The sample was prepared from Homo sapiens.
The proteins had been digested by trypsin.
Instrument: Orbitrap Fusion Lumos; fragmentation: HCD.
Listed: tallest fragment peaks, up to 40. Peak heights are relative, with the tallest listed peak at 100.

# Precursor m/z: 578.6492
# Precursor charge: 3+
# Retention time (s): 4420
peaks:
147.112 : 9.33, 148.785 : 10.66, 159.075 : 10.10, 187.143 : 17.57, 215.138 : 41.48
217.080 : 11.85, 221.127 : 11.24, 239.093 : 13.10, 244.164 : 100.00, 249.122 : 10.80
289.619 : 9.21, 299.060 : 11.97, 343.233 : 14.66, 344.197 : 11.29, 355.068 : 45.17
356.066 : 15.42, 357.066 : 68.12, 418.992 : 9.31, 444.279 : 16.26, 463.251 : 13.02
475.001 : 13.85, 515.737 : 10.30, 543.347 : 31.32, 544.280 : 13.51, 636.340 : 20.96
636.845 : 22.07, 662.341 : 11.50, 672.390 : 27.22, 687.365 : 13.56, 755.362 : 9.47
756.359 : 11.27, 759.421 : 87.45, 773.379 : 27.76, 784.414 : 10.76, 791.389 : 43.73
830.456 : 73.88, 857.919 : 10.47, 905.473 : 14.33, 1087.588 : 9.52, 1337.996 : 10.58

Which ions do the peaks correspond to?
y1 at 147.112 | y2 at 244.164 | y3 at 343.233 | y4 at 444.279 | y5 at 543.347 | y6 at 672.390 | y7 at 759.421 | y8 at 830.456 | y11 at 1087.588 | y13^2+ at 636.340 | b2 at 215.138 | b4 at 463.251 | b8 at 791.389 | b3-18 at 344.197 | b8-18 at 773.379 | a2 at 187.143 | internal AS at 159.075 | internal SE at 217.080 | internal TF-28 at 221.127 | internal TF at 249.122 | y13^2+ 13C at 636.845

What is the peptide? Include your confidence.
ITFTPSSGIASEVTVPK
ID confidence: 0.99

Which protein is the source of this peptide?
Tenascin-R (TNR, Q92752), residues 718 to 734.

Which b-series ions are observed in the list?
b2, b4 and b8.